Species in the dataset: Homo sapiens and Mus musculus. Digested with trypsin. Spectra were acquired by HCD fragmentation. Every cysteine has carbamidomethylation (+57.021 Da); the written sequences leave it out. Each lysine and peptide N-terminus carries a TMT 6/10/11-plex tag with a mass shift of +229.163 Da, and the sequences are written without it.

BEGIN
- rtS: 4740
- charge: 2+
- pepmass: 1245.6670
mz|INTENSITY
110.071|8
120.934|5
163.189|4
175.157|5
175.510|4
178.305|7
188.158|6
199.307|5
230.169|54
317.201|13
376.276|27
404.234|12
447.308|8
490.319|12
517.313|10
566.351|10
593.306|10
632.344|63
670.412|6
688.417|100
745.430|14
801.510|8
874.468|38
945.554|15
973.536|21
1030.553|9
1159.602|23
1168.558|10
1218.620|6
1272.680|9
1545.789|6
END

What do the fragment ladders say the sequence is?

The precursor ion (m/z 1245.6670, charge 2+) has a neutral mass of 2489.319 Da.

From the C-terminus, the y series, with water plus one proton (19.018) as its origin:
y1 376.276: +357.258 = K(+229.16)
y2 490.319: +114.043 = N
y4 688.417: +198.098 = possibly P + T (order not shown)
y5 801.510: +113.093 = L/I
y7 945.554: +144.044 = possibly G + S (order not shown)
MH+ - last y ion: 1544.77 = residues left unassigned

b ladder, read from the N-terminal end, beginning with a proton (1.007):
b1 317.201: +316.194 = S with the terminal +229.16
b2 404.234: +87.033 = S
b3 517.313: +113.079 = L/I
b4 632.344: +115.031 = D
b5 745.430: +113.086 = L/I
b6 874.468: +129.038 = E
b7 973.536: +99.068 = V
b8 1030.553: +57.017 = G
b9 1159.602: +129.049 = E
b10 1272.680: +113.078 = L/I
b? 1545.789: +273.109 = possibly C(+57.02) + L/I, or S + W (order not shown)

These singly charged ions give only part of the sequence: SSLDLEVGEL<273.109><144.044>L<198.098>NK. I and L are not distinguished.

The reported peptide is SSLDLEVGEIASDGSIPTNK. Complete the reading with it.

273.109 Da is ASD, whose residues add up to 273.096.
144.044 Da is GS, whose residues add up to 144.053.
198.098 Da is PT, whose residues add up to 198.100.
Whole peptide: calculated 2489.327 Da, measured 2489.319.

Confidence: 0.99
Marked peaks: 230.169: cleaved tag; 317.201: b1+; 376.276: y1+; 404.234: b2+; 490.319: y2+; 517.313: b3+; 632.344: b4+; 670.412: y4-H2O+; 688.417: y4+; 745.430: b5+; 801.510: y5+; 874.468: b6+; 945.554: y7+; 973.536: b7+; 1030.553: b8+; 1159.602: b9+; 1272.680: b10+; 1545.789: b13+